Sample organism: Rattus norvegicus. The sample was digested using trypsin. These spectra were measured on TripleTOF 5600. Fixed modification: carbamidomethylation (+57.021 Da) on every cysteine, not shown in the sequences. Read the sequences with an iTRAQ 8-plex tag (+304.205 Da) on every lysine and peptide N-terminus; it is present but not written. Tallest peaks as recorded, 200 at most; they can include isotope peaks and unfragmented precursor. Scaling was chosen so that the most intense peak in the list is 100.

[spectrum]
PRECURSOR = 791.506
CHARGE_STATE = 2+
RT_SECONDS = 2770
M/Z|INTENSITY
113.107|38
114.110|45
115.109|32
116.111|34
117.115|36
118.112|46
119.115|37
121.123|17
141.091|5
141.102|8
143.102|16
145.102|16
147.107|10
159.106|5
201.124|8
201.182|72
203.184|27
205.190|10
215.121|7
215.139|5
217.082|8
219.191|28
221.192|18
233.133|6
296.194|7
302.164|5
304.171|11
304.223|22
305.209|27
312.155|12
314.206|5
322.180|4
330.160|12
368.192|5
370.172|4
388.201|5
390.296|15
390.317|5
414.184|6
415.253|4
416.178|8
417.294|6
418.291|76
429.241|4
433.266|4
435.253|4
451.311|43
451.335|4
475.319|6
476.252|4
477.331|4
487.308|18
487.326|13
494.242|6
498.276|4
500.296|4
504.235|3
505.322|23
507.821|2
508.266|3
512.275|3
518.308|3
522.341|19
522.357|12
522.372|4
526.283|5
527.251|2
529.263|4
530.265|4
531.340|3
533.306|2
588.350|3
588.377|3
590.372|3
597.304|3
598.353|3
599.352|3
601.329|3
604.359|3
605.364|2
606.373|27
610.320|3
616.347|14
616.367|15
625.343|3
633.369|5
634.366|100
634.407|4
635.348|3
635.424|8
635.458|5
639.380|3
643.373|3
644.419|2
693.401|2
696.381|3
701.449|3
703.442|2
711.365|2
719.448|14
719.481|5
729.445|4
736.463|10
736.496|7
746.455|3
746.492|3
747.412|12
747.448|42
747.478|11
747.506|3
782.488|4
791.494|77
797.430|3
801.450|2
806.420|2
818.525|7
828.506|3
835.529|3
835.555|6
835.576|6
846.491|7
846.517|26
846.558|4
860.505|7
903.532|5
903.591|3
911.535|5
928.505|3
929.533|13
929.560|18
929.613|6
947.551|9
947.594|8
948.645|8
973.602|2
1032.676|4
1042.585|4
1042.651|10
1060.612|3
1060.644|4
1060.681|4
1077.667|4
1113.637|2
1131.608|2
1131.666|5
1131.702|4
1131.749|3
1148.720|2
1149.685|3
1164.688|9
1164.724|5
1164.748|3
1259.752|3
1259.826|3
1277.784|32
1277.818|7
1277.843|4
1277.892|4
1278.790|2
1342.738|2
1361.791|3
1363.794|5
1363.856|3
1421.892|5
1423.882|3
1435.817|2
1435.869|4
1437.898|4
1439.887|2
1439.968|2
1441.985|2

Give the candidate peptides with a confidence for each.
#1 LSEIVTLAK 0.99

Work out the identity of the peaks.
113.107  reporter ion
114.110  reporter ion
115.109  reporter ion
116.111  reporter ion
117.115  reporter ion
118.112  reporter ion
119.115  reporter ion
201.124  VT internal
215.139  TL internal
217.082  SE internal
296.194  IVT-H2O internal
305.209  tag ion
314.206  IVT internal
390.296  a1
418.291  b1
451.311  y1
477.331  a2
487.326  b2-H2O
505.322  b2
522.357  y2
606.373  a3
616.367  b3-H2O
634.366  b3
635.424  y3
719.448  y4-NH3
729.445  b4-H2O
736.496  y4
747.448  b4
782.488  precursor-H2O++
791.494  precursor++
818.525  y5-NH3
828.506  b5-H2O
835.555  y5
846.517  b5
929.560  b6-H2O
947.551  b6
948.645  y6
1042.651  b7-H2O
1060.644  b7
1077.667  y7
1131.702  b8
1164.724  y8

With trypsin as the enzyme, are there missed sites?
No missed sites.

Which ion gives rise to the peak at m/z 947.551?
The signal at m/z 947.551 is annotated b6: the first 6 residues (LSEIVT), charge 1+.